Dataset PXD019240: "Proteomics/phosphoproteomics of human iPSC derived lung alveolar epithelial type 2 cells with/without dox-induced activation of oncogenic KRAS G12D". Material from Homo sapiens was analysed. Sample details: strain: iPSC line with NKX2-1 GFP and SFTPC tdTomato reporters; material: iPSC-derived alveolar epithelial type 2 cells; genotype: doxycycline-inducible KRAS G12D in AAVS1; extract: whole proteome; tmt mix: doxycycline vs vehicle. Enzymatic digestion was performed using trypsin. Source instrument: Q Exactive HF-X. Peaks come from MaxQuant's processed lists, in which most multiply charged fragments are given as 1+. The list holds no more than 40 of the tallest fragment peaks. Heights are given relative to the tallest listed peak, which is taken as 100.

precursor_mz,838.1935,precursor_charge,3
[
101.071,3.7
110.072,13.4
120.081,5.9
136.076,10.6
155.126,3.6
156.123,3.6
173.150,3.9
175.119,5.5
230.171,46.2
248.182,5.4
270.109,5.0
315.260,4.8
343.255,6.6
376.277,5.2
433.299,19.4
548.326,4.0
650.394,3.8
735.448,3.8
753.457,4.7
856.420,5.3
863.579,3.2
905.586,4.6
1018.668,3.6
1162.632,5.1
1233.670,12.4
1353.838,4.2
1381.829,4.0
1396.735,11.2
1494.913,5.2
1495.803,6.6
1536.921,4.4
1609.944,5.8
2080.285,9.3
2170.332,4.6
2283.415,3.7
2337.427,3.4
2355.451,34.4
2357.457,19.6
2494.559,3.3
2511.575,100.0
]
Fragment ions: 230.171 -> tag ion | 433.299 -> y2 | 136.076 -> imm(Y) | 2080.285 -> b12 | 343.255 -> b1 | 376.277 -> y1 | 1494.913 -> b9 | 315.260 -> a1 | 905.586 -> y4 | 2170.332 -> y13 | 1536.921 -> y10 | 1353.838 -> a8 | 1381.829 -> b8 | 548.326 -> y3 | 101.071 -> imm(Q) | 1018.668 -> y5 | 863.579 -> b3
Best hit: [TMT6plex]-IYK[TMT6plex]IGQGYLIK[TMT6plex]DGK[TMT6plex]
Reliability: 0.99
Close rivals: n/a
Source protein: Large ribosomal subunit protein uL3 (RPL3, P39023)
Neutral mass: 2511.559 Da
Order not fixed by the main ion series: Y2-K3, G5-Y8